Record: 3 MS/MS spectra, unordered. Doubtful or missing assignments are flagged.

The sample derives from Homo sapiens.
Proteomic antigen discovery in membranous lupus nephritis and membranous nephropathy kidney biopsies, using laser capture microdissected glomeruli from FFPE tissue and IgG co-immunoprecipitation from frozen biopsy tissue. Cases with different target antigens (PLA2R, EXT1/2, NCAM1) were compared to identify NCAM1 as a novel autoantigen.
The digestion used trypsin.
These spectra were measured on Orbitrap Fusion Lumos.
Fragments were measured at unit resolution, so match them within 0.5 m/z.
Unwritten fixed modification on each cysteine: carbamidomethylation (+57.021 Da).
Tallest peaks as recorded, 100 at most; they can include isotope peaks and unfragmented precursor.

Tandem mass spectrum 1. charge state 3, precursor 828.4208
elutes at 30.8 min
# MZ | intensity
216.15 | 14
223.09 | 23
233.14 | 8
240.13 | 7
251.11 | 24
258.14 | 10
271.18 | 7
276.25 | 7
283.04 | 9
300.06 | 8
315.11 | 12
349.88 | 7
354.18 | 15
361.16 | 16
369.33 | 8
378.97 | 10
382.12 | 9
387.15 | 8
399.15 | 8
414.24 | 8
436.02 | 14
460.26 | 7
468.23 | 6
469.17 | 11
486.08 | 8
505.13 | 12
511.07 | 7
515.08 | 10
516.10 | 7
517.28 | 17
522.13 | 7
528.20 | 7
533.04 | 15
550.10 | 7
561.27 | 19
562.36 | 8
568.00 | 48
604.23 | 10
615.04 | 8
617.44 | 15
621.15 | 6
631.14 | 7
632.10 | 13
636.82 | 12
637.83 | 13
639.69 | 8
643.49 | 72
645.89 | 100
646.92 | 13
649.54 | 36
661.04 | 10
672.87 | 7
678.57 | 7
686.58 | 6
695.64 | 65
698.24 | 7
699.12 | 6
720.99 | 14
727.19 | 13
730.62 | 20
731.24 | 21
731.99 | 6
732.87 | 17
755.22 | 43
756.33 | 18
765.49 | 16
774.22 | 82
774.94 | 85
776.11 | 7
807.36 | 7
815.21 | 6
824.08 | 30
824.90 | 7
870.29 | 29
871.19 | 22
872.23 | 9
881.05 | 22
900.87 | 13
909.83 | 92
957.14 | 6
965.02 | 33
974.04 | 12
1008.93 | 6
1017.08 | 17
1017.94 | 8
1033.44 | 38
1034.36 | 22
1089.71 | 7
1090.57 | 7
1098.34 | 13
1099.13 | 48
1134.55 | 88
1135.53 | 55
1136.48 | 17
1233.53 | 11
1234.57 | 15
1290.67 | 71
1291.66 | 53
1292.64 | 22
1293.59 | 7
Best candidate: [Acetyl]-RTEAQVPALQPPEPGLEGAMGHR, probability 0.45
Precursor neutral mass: 2482.241 Da
Labelled peaks: 870.29 y8; 730.62 b13²⁺; 727.19 b6; 1233.53 b11 or y12-NH3; 283.04 b2-NH3; 300.06 b2; 369.33 y3; 957.14 b18²⁺

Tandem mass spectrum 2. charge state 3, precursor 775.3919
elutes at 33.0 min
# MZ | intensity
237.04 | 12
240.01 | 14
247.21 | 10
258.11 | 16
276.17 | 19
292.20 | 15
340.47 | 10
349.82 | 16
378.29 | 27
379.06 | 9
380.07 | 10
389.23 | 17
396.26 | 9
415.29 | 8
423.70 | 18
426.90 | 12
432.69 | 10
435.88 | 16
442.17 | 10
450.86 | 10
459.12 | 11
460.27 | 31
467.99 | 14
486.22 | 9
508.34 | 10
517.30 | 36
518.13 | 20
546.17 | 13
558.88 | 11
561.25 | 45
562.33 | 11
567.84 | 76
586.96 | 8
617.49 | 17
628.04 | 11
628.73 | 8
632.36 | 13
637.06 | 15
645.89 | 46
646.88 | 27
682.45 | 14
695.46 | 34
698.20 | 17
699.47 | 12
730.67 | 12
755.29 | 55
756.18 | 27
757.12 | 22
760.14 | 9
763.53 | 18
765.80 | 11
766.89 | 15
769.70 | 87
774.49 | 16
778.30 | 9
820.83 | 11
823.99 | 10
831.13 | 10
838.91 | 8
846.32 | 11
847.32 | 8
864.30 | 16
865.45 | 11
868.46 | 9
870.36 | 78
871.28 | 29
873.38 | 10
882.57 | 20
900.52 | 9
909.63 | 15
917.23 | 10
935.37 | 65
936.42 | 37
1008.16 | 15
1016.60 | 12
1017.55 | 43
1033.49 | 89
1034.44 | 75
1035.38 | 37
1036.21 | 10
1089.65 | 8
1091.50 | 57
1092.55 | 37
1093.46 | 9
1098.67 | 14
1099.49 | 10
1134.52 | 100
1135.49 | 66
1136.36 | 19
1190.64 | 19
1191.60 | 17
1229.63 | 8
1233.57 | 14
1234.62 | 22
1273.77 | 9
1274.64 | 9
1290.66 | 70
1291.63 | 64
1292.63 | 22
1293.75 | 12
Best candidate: NPVVHKEMVSLGDSNSHSMKK, probability 0.85
Chemical formula: C97H162N30O32S2
Calculated monoisotopic mass: 2323.1413 Da
Precursor neutral mass: 2323.154 Da
Labelled peaks: 1033.49 y9; 769.70 p-H2O³⁺; 1290.66 y12; 935.37 b8; 645.89 y12²⁺; 561.25 b10²⁺; 936.42 b8 M+1; 517.30 y9²⁺; 695.46 y13²⁺; 1234.62 b11; 258.11 y2-NH3; 1089.65 b20²⁺

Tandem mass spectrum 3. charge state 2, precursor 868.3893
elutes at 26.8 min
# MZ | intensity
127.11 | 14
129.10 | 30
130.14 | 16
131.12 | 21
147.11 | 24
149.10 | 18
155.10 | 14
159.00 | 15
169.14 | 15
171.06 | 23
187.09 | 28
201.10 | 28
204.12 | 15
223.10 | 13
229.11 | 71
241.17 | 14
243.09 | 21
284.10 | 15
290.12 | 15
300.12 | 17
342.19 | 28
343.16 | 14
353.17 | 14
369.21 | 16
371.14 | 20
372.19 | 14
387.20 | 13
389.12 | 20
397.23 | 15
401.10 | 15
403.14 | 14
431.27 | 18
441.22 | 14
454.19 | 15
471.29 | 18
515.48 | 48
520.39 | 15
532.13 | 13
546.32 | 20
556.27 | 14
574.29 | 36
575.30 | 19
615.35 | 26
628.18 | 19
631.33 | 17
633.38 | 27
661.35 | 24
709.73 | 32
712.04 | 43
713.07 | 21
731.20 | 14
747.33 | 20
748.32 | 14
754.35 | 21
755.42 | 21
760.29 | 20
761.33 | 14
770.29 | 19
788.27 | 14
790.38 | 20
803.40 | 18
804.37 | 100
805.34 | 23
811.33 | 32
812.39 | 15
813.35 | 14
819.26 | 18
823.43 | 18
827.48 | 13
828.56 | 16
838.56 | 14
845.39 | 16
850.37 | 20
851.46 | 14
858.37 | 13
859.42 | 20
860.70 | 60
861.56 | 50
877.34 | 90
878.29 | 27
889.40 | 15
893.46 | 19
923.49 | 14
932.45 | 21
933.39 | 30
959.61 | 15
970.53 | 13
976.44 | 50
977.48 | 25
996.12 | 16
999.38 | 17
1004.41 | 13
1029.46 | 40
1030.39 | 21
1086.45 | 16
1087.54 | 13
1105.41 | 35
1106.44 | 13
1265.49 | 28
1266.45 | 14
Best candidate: VELECEVSEDDANVK, probability 0.99
Chemical formula: C70H114N18O31S
Calculated monoisotopic mass: 1734.7618 Da
Precursor neutral mass: 1734.764 Da
Labelled peaks: 877.34 y8; 229.11 b2; 976.44 y9; 1105.41 y10; 129.10 y1-H2O; 342.19 b3; 201.10 a2; 1265.49 y11; 633.38 y11²⁺; 878.29 y8 M+1; 977.48 y9 M+1; 661.35 y6; 147.11 y1; 754.35 y13²⁺; 760.29 b6; 790.38 y7; 546.32 y5; 471.29 b4; 431.27 y4; 631.33 b5; 1266.45 y11 M+1; 1106.44 y10 M+1